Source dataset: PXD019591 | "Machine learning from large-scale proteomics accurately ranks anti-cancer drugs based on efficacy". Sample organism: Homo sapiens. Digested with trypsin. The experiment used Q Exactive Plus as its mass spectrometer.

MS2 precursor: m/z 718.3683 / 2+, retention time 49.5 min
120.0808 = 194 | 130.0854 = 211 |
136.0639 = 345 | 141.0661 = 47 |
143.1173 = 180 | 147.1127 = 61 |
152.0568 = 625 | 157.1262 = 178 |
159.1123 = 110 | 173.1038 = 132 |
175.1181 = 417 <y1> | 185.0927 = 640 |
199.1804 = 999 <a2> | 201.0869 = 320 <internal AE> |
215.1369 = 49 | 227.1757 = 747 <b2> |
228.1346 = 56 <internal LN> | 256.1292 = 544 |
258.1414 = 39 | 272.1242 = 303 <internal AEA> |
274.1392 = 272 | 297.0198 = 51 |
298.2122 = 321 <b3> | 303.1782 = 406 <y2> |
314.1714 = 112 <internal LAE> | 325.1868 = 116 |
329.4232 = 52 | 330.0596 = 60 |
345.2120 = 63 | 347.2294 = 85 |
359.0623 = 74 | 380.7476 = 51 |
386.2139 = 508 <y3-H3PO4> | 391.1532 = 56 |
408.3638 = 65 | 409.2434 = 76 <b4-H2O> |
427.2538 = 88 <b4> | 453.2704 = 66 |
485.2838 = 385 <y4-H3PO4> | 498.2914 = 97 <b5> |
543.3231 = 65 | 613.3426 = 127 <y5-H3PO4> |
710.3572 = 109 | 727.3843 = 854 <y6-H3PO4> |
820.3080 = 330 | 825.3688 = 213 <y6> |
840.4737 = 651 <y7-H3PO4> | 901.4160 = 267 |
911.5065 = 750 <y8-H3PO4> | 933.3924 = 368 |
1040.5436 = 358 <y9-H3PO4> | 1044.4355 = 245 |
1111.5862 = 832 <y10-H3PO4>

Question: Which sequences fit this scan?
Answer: LLAEALNQVT[+79.9663]QR - confident